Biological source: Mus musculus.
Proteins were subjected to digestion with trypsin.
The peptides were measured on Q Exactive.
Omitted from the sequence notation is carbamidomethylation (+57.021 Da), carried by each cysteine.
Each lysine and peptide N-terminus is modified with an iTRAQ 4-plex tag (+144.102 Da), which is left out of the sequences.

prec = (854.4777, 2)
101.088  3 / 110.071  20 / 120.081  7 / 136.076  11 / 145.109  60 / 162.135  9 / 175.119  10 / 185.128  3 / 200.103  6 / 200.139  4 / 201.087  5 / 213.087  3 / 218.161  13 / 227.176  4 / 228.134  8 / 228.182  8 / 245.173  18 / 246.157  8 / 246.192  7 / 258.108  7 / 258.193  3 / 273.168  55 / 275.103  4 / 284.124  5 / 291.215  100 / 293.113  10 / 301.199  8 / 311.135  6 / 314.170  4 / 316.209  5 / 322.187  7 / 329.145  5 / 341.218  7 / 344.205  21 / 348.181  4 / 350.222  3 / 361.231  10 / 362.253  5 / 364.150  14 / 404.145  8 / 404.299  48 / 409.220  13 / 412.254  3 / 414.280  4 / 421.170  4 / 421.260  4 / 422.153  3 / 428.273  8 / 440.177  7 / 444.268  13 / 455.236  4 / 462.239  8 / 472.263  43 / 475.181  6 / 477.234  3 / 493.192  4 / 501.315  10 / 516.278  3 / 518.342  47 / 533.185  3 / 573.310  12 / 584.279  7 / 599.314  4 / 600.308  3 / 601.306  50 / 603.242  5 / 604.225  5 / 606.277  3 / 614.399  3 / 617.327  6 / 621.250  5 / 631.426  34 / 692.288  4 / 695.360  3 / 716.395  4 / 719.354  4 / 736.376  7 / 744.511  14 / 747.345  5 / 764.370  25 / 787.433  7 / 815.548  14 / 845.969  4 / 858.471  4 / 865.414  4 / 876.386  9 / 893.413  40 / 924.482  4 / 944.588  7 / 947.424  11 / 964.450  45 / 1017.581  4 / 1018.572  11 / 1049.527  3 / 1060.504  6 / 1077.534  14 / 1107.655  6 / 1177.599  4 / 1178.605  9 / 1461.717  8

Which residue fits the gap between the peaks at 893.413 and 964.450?
Here the gap is 71.037, a match for alanine (A) with its residue mass of 71.037.

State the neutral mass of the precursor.
With 1.00728 as the proton mass, (m/z − 1.00728) × 2 = 1706.941 Da.

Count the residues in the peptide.
The peptide is 12 residues long.

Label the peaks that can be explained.
291.215 → y1 +K
404.299 → y2 +I
518.342 → y3 +N
631.426 → y4 +L
744.511 → y5 +L
815.548 → y6 +A
944.588 → y7 +E
1107.655 → y8 +Y
273.168 → b1 +Q
344.205 → b2 +A
472.263 → b3 +Q
601.306 → b4 +E
764.370 → b5 +Y
893.413 → b6 +E
964.450 → b7 +A
1077.534 → b8 +L
501.315 → y3-NH3
614.399 → y4-NH3
455.236 → b3-NH3
584.279 → b4-NH3
747.345 → b5-NH3
876.386 → b6-NH3
947.424 → b7-NH3
1060.504 → b8-NH3
245.173 → a1
316.209 → a2
444.268 → a3
573.310 → a4
736.376 → a5
865.414 → a6
845.969 → p-NH3++
185.128 → int. AL
200.103 → int. AQ
200.139 → int. LN-CO
201.087 → int. EA
227.176 → int. LL
228.134 → int. LN
258.108 → int. QE
275.103 → int. EY-H2O
293.113 → int. EY
311.135 → int. AQE-H2O
314.170 → int. EAL
329.145 → int. AQE
341.218 → int. LLN
364.150 → int. YEA
404.145 → int. EYE-H2O
412.254 → int. ALLN
421.170 → int. QEY
422.153 → int. EYE
477.234 → int. YEAL
493.192 → int. EYEA
136.076 → imm. Y
145.109 → whole tag

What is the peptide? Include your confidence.
QAQEYEALLNIK
Chance of being right: 0.99